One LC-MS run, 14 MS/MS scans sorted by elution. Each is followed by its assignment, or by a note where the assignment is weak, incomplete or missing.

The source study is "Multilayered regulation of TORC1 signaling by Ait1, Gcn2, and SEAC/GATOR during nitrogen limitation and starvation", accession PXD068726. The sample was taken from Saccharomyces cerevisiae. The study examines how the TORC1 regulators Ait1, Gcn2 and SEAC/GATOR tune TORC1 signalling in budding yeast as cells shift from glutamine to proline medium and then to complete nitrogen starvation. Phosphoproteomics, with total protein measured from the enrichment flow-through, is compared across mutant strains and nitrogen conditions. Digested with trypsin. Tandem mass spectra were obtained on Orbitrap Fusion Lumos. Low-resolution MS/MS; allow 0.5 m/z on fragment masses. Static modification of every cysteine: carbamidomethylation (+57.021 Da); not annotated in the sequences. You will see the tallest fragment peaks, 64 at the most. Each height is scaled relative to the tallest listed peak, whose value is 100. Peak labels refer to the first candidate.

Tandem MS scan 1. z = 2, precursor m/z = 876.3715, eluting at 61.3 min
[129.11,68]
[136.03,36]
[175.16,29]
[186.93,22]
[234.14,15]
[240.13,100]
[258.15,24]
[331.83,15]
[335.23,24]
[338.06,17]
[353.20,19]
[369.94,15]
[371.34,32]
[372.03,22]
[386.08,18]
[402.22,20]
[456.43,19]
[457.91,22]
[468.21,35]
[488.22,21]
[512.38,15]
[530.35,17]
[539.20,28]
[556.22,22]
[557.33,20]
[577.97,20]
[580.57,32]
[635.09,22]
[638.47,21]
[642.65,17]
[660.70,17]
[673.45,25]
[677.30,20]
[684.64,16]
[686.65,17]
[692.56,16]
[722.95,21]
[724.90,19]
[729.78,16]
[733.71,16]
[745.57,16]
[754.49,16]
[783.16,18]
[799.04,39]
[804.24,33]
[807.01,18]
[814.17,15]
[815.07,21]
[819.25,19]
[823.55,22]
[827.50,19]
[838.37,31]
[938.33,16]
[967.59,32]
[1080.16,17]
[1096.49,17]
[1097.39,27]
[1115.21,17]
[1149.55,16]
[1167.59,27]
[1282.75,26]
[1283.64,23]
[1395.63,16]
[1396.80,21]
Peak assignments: 175.16 y1 +R, 338.06 y2 +Y, 512.38 y4 +SS, 258.15 b2 +EK, 371.34 b3 +L, 838.37 y7-98, 967.59 y8-98, 1096.49 y9-98, 1167.59 y10-98, 1282.75 y11-98, 240.13 b2-18, 353.20 b3-18, 468.21 b4-18, 539.20 b5-18, 1395.63 y12-98 or b12-18, 136.03 immonium Y, 1283.64 y11-98 M+1
Possible sequences:
1. EKLDAEEEQS(ph)SSYR with an M+1 precursor - possible
2. EKLDAEEEQSSS(ph)YR with an M+1 precursor - unlikely
3. EKLDAEEEQSS(ph)SYR with an M+1 precursor - unlikely
Localization is not certain.

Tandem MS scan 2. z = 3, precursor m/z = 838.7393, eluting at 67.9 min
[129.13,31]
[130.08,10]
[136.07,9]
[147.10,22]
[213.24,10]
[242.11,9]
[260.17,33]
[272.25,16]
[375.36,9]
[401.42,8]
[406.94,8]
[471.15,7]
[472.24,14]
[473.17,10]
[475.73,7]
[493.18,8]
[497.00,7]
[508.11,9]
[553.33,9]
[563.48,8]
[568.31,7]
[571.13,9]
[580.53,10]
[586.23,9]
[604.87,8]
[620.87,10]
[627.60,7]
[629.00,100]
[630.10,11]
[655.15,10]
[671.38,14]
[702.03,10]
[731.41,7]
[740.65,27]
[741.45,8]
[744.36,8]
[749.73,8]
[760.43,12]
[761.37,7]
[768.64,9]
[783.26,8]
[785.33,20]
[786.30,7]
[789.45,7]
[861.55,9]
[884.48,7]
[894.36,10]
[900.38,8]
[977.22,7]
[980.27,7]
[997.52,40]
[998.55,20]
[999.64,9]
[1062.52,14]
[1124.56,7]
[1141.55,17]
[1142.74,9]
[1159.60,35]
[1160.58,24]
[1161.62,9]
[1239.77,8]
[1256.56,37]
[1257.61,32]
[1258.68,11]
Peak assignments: 147.10 y1 +K, 260.17 y2 +I, 375.36 y3 +D, 472.24 y4 +P, 760.43 y7 +SSN, 861.55 y8 +T, 1062.52 y10 +SN, 1159.60 y11 +P, 1256.56 y12 +P, 242.11 b2 +IK, 783.26 b7, 129.13 y1-18, 568.31 y5-18, 1141.55 y11-18, 894.36 b8-17, 900.38 b9-98, 580.53 b12-98(2+) or y11(2+), 586.23 y5 or b6-98, 629.00 y12(2+) or b13-98(2+), 761.37 y7 M+1, 1142.74 y11-18 M+1, 1160.58 y11 M+1
Possible sequences:
1. IKS(ph)STSVQSSATPPSNTSSNPDIK with an M+1 precursor - unlikely
2. IKSS(ph)TSVQSSATPPSNTSSNPDIK with an M+1 precursor - unlikely
3. IKSSTS(ph)VQSSATPPSNTSSNPDIK with an M+1 precursor - unlikely
4. IKSST(ph)SVQSSATPPSNTSSNPDIK with an M+1 precursor - unlikely
Localization is not certain.

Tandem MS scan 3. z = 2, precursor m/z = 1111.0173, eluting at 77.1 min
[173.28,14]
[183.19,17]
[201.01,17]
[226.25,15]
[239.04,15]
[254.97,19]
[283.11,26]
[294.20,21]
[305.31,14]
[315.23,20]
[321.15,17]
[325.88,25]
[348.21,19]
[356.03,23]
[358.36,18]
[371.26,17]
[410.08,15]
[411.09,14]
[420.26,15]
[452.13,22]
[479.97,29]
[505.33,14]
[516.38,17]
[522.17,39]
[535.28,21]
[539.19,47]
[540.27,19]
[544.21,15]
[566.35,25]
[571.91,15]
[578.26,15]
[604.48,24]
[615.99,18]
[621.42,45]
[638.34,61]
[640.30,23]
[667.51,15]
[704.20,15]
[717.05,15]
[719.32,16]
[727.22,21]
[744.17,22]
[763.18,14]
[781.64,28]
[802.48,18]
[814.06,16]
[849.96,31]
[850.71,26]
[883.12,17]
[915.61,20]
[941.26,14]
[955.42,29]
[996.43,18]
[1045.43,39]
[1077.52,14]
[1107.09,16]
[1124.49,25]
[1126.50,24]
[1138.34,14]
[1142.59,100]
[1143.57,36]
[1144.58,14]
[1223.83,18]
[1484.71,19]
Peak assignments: 371.26 y3 +SHK, 1045.43 y10, 1142.59 y11 +P, 571.91 y11(2+), 1484.71 y15, 566.35 b5, 516.38 y4-18, 1124.49 y11-18, 283.11 b3-98, 539.19 b6-98, 638.34 b7-98, 719.32 b7-17, 1077.52 b12-98, 540.27 b6-98 M+1, 1143.57 y11 M+1
Possible sequences:
1. NVS(ph)QGAVPSSAPPVSGGNYSHK with an M+1 precursor - likely
2. NVSQGAVPS(ph)SAPPVSGGNYSHK with an M+1 precursor - unlikely
Localization is not certain.

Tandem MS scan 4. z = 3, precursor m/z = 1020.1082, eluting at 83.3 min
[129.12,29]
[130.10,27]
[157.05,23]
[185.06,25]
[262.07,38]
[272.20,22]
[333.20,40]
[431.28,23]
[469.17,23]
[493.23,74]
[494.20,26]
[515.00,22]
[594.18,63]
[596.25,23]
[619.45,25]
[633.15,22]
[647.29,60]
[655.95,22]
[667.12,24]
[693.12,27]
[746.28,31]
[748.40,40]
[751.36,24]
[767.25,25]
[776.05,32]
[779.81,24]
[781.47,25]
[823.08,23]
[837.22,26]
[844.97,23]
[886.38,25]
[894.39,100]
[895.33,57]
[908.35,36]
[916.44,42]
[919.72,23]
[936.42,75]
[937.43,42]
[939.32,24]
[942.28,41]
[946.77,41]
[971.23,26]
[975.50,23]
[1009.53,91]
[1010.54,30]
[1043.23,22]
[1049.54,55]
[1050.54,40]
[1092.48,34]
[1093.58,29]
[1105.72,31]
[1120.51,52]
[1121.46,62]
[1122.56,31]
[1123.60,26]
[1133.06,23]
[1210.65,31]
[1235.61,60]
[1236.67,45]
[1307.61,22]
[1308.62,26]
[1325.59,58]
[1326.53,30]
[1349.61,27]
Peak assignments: 262.07 y2 +DK, 333.20 y3 +A, 493.23 y4 +C, 594.18 y5 +T, 894.39 y9, 1009.53 y10 +N(deam), 1210.65 y12 +SN, 1325.59 y13 +D, 647.29 b5, 936.42 b7 +EC, 469.17 b7(2+), 1049.54 b8 +L, 1120.51 b9 +A, 1235.61 b10 +D, 1349.61 b11 +N, 129.12 y1-18, 1307.61 y13-18, 1133.06 y22-18(2+), 494.20 y4 M+1, 895.33 y9 M+1, 937.43 b7 M+1, 1010.54 y10 M+1, 1050.54 b8 M+1, 1236.67 b10 M+1, 1326.53 y13 M+1
Possible sequences:
1. IFRDDECLADNNNGVDSNN(deam)GGSVTCADK - probable
Modified residues: deamidation on N19
Theoretical neutral mass: 3057.2676 Da
Intensity explained: 52%

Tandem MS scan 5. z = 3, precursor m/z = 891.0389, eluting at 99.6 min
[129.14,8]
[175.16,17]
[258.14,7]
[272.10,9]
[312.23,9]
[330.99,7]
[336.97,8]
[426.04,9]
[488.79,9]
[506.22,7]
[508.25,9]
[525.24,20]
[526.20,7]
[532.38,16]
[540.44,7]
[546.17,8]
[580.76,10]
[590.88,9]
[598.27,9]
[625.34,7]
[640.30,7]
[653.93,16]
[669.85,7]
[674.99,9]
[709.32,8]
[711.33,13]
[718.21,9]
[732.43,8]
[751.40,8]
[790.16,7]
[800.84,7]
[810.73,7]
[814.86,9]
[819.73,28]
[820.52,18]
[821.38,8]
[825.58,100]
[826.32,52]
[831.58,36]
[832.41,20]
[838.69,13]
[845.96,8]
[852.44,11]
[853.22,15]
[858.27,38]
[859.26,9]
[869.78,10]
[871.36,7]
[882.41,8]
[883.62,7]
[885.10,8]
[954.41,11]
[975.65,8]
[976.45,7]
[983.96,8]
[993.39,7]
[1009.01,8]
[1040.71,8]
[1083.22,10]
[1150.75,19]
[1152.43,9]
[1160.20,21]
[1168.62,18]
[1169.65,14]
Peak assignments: 175.16 y1 +R, 312.23 y2 +H, 525.24 y4 +VN, 640.30 y5 +D, 546.17 y8(2+) +QRS(ph), 653.93 y15(3+), 272.10 b2 +RD, 598.27 b4 +YY, 711.33 b5 +L, 954.41 b7 +WG, 1168.62 b9 +VD, 508.25 y4-17, 709.32 y6-98, 993.39 y8-98, 580.76 y9-98(2+), 129.14 a1, 838.69 y19(3+) or y14-98(2+), 858.27 p-98(3+), 526.20 y4 M+1, 1169.65 b9 M+1
Possible sequences:
1. RDYYLWGVDEDS(ph)QRS(ph)DVNHR with an M+1 precursor - confident
Modified residues: phosphorylation on S12 and phosphorylation on S15
Theoretical neutral mass: 2669.0697 Da
Intensity explained: 30%

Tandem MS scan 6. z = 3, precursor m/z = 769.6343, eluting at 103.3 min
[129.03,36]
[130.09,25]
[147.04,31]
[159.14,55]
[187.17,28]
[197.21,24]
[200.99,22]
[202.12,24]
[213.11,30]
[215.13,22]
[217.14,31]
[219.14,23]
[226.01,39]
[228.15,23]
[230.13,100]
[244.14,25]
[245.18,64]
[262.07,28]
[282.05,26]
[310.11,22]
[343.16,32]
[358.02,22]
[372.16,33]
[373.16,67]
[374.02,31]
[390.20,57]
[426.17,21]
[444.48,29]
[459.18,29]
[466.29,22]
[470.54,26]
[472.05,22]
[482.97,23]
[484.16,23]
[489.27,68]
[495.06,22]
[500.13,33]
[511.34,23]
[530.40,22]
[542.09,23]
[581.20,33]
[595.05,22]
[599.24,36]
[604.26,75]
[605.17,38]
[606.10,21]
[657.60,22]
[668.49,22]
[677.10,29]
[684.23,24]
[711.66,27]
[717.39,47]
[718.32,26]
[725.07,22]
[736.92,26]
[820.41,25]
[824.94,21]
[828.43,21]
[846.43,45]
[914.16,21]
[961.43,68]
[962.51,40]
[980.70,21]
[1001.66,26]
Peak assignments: 147.04 y1 +K, 262.07 y2 +D, 390.20 y3 +Q, 489.27 y4 +V, 604.26 y5 +D, 717.39 y6 +I, 846.43 y7 +E, 961.43 y8 +D, 820.41 y14(2+), 230.13 b2 +DN, 500.13 b5 +VGN, 129.03 y1-18, 244.14 y2-18, 828.43 y7-18, 202.12 a2, 736.92 p-98(3+), 605.17 y5 M+1, 718.32 y6 M+1, 962.51 y8 M+1
Possible sequences:
1. DNVGNS(ph)SDTEDMDEIDVQDK with an M+1 precursor - possible
2. DNVGNSS(ph)DTEDMDEIDVQDK with an M+1 precursor - unlikely
3. DNVGNSSDT(ph)EDMDEIDVQDK with an M+1 precursor - unlikely
Localization is not certain.

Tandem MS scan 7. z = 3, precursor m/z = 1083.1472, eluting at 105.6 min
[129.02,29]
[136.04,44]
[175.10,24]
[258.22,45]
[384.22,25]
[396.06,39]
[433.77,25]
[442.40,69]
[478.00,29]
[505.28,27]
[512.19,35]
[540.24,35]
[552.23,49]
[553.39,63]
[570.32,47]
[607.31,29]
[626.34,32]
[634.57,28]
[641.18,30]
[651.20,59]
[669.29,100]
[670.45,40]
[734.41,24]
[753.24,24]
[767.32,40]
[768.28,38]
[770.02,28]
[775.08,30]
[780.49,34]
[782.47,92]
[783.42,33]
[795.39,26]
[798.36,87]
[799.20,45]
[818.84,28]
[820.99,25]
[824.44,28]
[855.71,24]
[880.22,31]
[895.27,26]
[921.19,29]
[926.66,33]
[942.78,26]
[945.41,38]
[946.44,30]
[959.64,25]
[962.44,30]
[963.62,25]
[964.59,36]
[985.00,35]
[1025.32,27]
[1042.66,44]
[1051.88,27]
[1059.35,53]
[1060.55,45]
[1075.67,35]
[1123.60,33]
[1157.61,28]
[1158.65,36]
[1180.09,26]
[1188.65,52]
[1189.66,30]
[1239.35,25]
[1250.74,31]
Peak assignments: 175.10 y1 +R, 767.32 y6, 384.22 y6(2+), 1157.61 y9 +NYL, 669.29 b6, 798.36 b7 +E, 895.27 b8 +P, 505.28 b9(2+) +N, 1123.60 b10 +N, 634.57 b12(2+) +GS, 258.22 y2-98, 570.32 y5-98, 782.47 y7-98, 1188.65 y10-98, 540.24 y4 or b5, 136.04 immonium Y, 670.45 b6 M+1, 783.42 y7-98 M+1, 799.20 b7 M+1, 1189.66 y10-98 M+1
Possible sequences:
1. SDVTHEEPNNGSYSSNNQENYLVQALT(ph)R with an M+1 precursor - probable
Modified residues: phosphorylation on T27
Theoretical neutral mass: 3245.3899 Da
Intensity explained: 37%

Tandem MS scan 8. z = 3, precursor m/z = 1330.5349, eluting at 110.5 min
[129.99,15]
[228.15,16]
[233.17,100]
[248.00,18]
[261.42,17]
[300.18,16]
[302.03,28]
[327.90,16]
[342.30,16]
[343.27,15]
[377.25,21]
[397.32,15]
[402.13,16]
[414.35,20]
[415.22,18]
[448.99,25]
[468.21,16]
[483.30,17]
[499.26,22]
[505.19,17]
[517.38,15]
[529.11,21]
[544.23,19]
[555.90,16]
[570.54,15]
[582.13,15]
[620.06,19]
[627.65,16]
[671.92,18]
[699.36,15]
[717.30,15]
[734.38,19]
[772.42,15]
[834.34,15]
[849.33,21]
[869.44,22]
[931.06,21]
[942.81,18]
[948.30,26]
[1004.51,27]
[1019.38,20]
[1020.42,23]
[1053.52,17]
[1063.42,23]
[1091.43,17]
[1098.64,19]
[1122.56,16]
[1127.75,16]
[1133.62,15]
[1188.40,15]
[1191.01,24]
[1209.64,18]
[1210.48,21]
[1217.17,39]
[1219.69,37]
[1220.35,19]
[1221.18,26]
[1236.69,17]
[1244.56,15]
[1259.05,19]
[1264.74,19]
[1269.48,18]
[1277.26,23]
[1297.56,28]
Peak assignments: 248.00 y2 +TK, 377.25 y3 +E, 505.19 y4 +K, 734.38 y6 +ND, 849.33 y7 +D, 948.30 y8 +V, 1063.42 y9 +D, 1020.42 b9, 1091.43 b21(2+), 129.99 y1-17, 717.30 y6-17, 544.23 b5-18, 233.17 a2, 1297.56 p-98(3+)
Possible sequences:
1. FIDDAIEDTSLDSNDDGGEGNGQS(ph)YDDDVDNDKETK with an M+1 precursor - unlikely
2. FIDDAIEDTSLDS(ph)NDDGGEGNGQSYDDDVDNDKETK with an M+1 precursor - unlikely
3. FIDDAIEDTS(ph)LDSNDDGGEGNGQSYDDDVDNDKETK with an M+1 precursor - unlikely
4. FIDDAIEDTSLDSNDDGGEGNGQSY(ph)DDDVDNDKETK with an M+1 precursor - unlikely
Localization is not certain.

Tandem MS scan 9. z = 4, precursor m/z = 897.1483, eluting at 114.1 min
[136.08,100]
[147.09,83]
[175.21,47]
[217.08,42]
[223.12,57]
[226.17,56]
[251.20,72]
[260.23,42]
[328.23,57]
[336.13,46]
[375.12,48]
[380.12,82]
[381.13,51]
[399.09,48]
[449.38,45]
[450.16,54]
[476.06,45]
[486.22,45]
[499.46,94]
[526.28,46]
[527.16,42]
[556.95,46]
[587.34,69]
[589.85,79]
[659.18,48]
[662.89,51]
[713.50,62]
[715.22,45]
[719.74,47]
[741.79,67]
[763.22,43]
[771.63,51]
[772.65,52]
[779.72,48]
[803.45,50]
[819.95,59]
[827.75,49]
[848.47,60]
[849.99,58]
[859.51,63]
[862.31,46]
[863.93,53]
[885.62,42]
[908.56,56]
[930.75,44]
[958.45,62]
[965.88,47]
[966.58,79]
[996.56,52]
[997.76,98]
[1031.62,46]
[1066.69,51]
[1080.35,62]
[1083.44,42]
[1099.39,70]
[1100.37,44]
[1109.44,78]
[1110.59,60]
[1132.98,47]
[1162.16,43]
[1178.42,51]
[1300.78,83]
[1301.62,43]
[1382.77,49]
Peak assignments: 147.09 y1 +K, 260.23 y2 +I, 375.12 y3 +D, 587.34 y5 +PD, 859.51 y8 +SNA, 996.56 y9 +H, 1109.44 y10 +I, 965.88 y18(2+), 1178.42 b9, 863.93 b22(3+), 136.08 immonium Y, 1110.59 y10 M+1
Possible sequences:
1. KDHS(ph)ENEEEFDTIYGDITSANIHSNAPDDIK with an M+1 precursor - probable
2. KDHSENEEEFDT(ph)IYGDITSANIHSNAPDDIK with an M+1 precursor - unlikely
Localization is not certain.
Modified residues: phosphorylation on S4
Theoretical neutral mass: 3583.5264 Da
Intensity explained: 21%

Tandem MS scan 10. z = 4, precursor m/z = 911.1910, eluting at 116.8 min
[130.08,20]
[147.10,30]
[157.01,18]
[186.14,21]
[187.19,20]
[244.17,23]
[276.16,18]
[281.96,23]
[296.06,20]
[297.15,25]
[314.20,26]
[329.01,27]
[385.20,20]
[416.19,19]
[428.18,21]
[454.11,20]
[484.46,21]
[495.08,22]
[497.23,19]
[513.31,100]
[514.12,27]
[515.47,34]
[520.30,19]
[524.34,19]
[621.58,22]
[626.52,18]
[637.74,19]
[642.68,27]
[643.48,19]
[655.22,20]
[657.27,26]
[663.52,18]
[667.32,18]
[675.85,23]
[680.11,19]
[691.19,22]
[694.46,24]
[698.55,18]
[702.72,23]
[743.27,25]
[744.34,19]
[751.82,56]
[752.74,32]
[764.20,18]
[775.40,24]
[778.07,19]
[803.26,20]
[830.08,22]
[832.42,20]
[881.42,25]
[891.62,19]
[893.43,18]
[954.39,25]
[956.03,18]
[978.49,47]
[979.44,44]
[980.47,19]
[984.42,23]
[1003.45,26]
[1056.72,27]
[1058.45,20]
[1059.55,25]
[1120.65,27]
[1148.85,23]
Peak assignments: 147.10 y1 +K, 416.19 y4 +PTA, 513.31 y5 +P, 751.82 y14(2+), 497.23 b5, 984.42 b10, 956.03 b19(2+), 130.08 y1-17, 186.14 a2, 514.12 y5 M+1
Possible sequences:
1. NVDAPVTADTPPAQTFTPSEVPPSTPQQSS(ph)PPTAK with an M+1 precursor - likely
2. NVDAPVTADTPPAQTFTPSEVPPSTPQQS(ph)SPPTAK with an M+1 precursor - unlikely
Localization is not certain.

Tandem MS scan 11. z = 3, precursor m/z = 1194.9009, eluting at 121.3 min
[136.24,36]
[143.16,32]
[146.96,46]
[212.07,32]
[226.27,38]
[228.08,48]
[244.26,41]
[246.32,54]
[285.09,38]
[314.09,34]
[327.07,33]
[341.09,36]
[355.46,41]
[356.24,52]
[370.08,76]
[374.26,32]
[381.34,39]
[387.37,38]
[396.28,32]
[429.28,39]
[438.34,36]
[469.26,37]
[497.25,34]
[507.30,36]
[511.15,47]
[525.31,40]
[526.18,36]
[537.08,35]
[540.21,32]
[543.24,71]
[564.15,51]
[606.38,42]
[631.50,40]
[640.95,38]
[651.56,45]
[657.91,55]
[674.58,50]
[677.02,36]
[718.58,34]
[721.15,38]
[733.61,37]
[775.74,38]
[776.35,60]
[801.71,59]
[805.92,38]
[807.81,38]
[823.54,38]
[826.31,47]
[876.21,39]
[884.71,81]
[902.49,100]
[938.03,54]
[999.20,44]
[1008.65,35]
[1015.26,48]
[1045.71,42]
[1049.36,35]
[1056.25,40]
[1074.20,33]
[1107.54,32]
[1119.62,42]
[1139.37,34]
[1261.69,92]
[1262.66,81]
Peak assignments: 146.96 y1 +K, 246.32 y2 +V, 374.26 y3 +Q, 674.58 y6 +DNA, 884.71 y8 +PL, 285.09 b4, 497.25 b6 +IV, 776.35 b9 +AHA, 1261.69 b13, 631.50 b13(2+), 801.71 b16(2+) +PNE, 902.49 b18(2+) +SD, 1008.65 b20(2+) +LV, 356.24 y3-18, 143.16 a2, 228.08 b3 or y2-18, 1262.66 b13 M+1
Possible sequences:
1. AVGGIVAHAPSWDPNESDLVGGTNEGS(ph)PLDNAQVK with an M+1 precursor - probable
Modified residues: phosphorylation on S27
Theoretical neutral mass: 3580.6471 Da
Intensity explained: 33%

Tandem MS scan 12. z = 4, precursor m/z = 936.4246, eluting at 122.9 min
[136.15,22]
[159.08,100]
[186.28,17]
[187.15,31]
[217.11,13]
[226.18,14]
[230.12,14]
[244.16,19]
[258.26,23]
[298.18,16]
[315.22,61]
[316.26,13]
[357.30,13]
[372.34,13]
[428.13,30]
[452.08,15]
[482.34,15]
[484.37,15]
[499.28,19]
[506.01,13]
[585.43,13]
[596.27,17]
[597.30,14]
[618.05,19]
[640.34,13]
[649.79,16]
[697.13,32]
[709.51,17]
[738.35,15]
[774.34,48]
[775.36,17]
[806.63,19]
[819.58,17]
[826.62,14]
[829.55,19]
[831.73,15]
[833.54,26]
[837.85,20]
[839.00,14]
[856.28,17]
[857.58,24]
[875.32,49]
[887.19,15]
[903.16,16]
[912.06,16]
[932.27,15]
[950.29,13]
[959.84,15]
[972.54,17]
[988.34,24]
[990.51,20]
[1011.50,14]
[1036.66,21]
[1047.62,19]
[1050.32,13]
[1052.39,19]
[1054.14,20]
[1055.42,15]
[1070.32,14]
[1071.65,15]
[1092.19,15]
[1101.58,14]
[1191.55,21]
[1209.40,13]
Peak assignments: 774.34 y7, 875.32 y8 +T, 990.51 y9 +D, 1191.55 y11 +SN, 1055.42 y18(2+), 187.15 b2 +SV, 258.26 b3 +A, 972.54 y9-18, 159.08 a2, 230.12 a3, 372.34 b4 or y3-17, 596.27 b6-18 or y11(2+), 136.15 immonium Y, 775.36 y7 M+1
Possible sequences:
1. SVANELLALGNVAKDHDDNS(ph)DYESNDTGVNDELK with an M+1 precursor - possible
2. SVANELLALGNVAKDHDDNSDY(ph)ESNDTGVNDELK with an M+1 precursor - unlikely
3. SVANELLALGNVAKDHDDNSDYES(ph)NDTGVNDELK with an M+1 precursor - unlikely
Localization is not certain.

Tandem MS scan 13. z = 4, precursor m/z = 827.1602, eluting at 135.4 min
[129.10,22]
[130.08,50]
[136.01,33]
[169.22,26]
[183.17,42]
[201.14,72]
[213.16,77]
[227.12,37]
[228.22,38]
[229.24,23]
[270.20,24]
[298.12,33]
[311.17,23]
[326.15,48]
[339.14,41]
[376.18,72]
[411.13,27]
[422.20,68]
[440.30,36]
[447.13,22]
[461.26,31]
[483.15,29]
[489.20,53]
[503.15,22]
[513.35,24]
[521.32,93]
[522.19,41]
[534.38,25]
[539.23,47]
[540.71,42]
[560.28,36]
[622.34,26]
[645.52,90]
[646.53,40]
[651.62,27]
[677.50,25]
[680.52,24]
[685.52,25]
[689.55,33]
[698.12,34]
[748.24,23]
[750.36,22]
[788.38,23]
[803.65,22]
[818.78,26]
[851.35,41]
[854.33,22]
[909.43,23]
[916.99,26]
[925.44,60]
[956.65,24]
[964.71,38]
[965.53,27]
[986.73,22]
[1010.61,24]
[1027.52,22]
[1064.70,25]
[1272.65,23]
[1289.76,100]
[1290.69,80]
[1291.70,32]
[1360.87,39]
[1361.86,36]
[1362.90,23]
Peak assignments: 521.32 y4, 750.36 y6 +TK, 851.35 y7 +T, 964.71 y8 +I, 483.15 y8(2+), 1289.76 y11 +PEV, 645.52 y11(2+), 1360.87 y12 +A, 925.44 y16(2+), 513.35 b8(2+), 129.10 y1-18, 1272.65 y11-17, 440.30 b4-98, 539.23 b5-98, 201.14 a2, 136.01 immonium Y, 522.19 y4 M+1, 965.53 y8 M+1, 1290.69 y11 M+1, 1361.86 y12 M+1
Possible sequences:
1. EVQT(ph)VTWTLCGTPDYIAPEVITTKPYNK with an M+1 precursor - unlikely
2. EVQTVTWTLCGT(ph)PDYIAPEVITTKPYNK with an M+1 precursor - unlikely
3. EVQTVTWT(ph)LCGTPDYIAPEVITTKPYNK with an M+1 precursor - unlikely
4. EVQTVT(ph)WTLCGTPDYIAPEVITTKPYNK with an M+1 precursor - unlikely
Localization is not certain.

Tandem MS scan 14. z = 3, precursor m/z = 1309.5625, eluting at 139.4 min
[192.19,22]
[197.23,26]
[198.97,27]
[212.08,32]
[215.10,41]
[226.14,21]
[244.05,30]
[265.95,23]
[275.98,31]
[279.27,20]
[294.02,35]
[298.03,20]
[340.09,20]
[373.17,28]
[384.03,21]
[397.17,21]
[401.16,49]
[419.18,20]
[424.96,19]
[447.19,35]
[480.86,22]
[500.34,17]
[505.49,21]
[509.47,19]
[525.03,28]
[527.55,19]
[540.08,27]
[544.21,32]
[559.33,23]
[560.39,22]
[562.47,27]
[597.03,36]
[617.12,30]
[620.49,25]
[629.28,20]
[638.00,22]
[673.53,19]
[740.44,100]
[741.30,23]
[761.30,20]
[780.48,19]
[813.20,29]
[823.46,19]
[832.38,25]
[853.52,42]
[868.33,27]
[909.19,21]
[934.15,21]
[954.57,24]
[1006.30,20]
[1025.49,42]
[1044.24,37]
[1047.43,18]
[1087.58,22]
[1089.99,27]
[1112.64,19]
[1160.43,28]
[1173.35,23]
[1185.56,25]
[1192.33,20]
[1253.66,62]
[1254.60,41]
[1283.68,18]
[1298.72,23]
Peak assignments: 294.02 y2 +FK, 544.21 y4 +HL, 740.44 y6 +PV, 853.52 y7 +I, 1025.49 y9 +GD, 1253.66 y11 +PM, 673.53 y17(3+), 244.05 b2 +EN, 226.14 b2-18, 340.09 b3-17, 397.17 b4-17, 741.30 y6 M+1, 1254.60 y11 M+1
Possible sequences:
1. ENLGYEY(ph)DEVRSEDEDDEEFEPMGDIPVHLFK with an M+1 precursor - possible
2. ENLGYEYDEVRS(ph)EDEDDEEFEPMGDIPVHLFK with an M+1 precursor - unlikely
3. ENLGY(ph)EYDEVRSEDEDDEEFEPMGDIPVHLFK with an M+1 precursor - unlikely
Localization is not certain.